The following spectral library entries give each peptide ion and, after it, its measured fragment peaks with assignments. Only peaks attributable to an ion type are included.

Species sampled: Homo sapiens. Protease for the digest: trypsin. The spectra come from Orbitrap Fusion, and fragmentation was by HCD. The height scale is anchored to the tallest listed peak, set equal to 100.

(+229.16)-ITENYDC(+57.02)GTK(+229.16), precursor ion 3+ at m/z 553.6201
133.043 20 immonium C(cam)
136.075 100 immonium Y
230.170 44 intact tag
258.671 5 y3-H2O++
279.098 6 int(YD)
315.259 10 a1
338.686 6 y4-H2O++
343.253 23 b1
376.275 36 y1
426.292 4 b2-H2O
444.301 23 b2
459.311 5 y2-H2O
477.323 18 y2
516.334 15 y3-H2O
534.344 36 y3
545.348 4 a3
573.343 36 b3
659.391 12 a4
669.380 4 b4-H2O
670.366 4 b4-NH3
676.365 10 y4-H2O
687.386 56 b4
694.375 17 y4
791.394 6 y5-H2O
809.401 8 y5
822.450 4 a5
850.450 5 b5
965.478 14 b6
Posterior probability: 99%

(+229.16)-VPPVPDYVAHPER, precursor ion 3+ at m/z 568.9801
136.075 19 immonium Y
175.119 14 y1
181.108 3 int(AH-CO)
185.092 7 int(PD-CO)
195.113 4 int(PP)
209.104 5 int(AH)
213.087 29 int(PD)
227.102 4 int(PE)
230.170 13 intact tag
235.119 3 int(HP)
269.640 3 y4++
294.178 10 int(PPV)
301.244 12 a1
308.171 3 int(VAH)
329.238 100 b1
376.151 10 int(PDY)
384.186 9 y3-NH3
401.213 28 y3
426.290 9 b2
475.214 3 int(VPDY)
506.258 6 int(PPVPD)
538.273 13 y4
542.267 4 y9++
594.416 12 a4
609.310 25 y5
622.411 21 b4
683.312 3 int(PDYVAH)
708.380 14 y6
834.495 9 b6
871.438 17 y7
986.470 10 y8
1083.520 25 y9
Posterior probability: 99%